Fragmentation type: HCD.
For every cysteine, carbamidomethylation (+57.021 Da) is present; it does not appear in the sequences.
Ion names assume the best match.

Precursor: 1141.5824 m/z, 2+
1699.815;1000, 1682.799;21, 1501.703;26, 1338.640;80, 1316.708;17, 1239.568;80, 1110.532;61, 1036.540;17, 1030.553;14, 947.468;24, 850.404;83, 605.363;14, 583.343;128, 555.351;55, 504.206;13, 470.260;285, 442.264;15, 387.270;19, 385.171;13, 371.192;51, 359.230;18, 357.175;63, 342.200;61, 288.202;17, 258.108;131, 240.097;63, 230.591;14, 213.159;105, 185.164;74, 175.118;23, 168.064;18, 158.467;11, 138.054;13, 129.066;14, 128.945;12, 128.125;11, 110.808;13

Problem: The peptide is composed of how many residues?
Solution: Peptide length = 19 residues.

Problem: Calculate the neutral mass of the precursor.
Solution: Subtract 1.00728 from the m/z and multiply the result by 2: 2281.150 Da.

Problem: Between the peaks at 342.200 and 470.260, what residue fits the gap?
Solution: The observed gap, 128.060, agrees with the residue mass of glutamine (Q), 128.059.

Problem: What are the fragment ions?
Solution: [(175.12, "y1"), (288.20, "y2"), (387.27, "y3"), (947.47, "y8"), (1110.53, "y9"), (1239.57, "y10"), (1338.64, "y11"), (1501.70, "y12"), (1699.82, "y14"), (850.40, "y14^2+"), (213.16, "b2"), (342.20, "b3"), (470.26, "b4"), (583.34, "b5"), (1682.80, "y14-NH3"), (185.16, "a2"), (442.26, "a4"), (240.10, "int EQ-H2O"), (258.11, "int EQ"), (357.18, "int VEQ"), (371.19, "int EQI")]

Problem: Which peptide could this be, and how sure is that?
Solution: IVEQIPTYVEYSEQTDVLR
Confidence in the match: 99%
Runners-up: none

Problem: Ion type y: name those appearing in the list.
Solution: y1, y2, y3, y8, y9, y10, y11, y12 and y14.

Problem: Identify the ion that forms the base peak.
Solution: At m/z 1699.815 the ion is y14, which denotes the last 14 residues (PTYVEYSEQTDVLR), charge 1+.